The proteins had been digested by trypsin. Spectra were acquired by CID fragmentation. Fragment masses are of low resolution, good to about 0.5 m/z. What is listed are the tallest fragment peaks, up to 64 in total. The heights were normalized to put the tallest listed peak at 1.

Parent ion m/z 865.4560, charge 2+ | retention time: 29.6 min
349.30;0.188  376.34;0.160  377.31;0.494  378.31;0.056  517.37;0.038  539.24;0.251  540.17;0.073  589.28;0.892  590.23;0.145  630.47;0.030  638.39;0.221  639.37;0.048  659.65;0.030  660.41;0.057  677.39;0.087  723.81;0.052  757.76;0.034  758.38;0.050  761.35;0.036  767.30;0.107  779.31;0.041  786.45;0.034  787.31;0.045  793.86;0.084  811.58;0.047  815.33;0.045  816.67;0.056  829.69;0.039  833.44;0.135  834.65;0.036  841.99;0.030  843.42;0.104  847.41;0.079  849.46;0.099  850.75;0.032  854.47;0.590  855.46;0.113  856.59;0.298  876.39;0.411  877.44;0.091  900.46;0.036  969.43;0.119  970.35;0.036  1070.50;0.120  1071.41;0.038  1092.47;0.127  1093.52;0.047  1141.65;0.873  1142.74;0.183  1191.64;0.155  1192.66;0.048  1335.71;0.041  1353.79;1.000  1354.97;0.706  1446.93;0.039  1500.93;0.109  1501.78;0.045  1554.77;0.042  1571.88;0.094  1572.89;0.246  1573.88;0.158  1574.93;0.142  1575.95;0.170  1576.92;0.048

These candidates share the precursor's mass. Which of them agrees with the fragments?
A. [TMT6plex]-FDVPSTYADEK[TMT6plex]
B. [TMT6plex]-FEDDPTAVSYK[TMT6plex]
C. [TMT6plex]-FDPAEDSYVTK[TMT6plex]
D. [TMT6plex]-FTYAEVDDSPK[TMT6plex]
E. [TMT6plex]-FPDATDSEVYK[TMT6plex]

[TMT6plex]-FPDATDSEVYK[TMT6plex], labeled E. Tally of matched b and y ions: 7 for A, 8 for B, 9 for C, 5 for D and 17 for E.

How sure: 99%
Ions assigned: {"a1": 349.30, "y1": 376.34, "b1": 377.31, "b1 13C": 378.31, "y2": 539.24, "y2 13C": 540.17, "b3": 589.28, "b3 13C": 590.23, "y3": 638.39, "y3 13C": 639.37, "b4": 660.41, "y10++": 677.39, "b5": 761.35, "y4": 767.30, "y5": 854.47, "y5 13C": 855.46, "precursor-H2O++": 856.59, "b6": 876.39, "b6 13C": 877.44, "y6": 969.43, "y6 13C": 970.35, "y7": 1070.50, "y7 13C": 1071.41, "b8": 1092.47, "b8 13C": 1093.52, "y8": 1141.65, "y8 13C": 1142.74, "b9": 1191.64, "b9 13C": 1192.66, "y10-H2O": 1335.71, "y10": 1353.79, "y10 13C": 1354.97}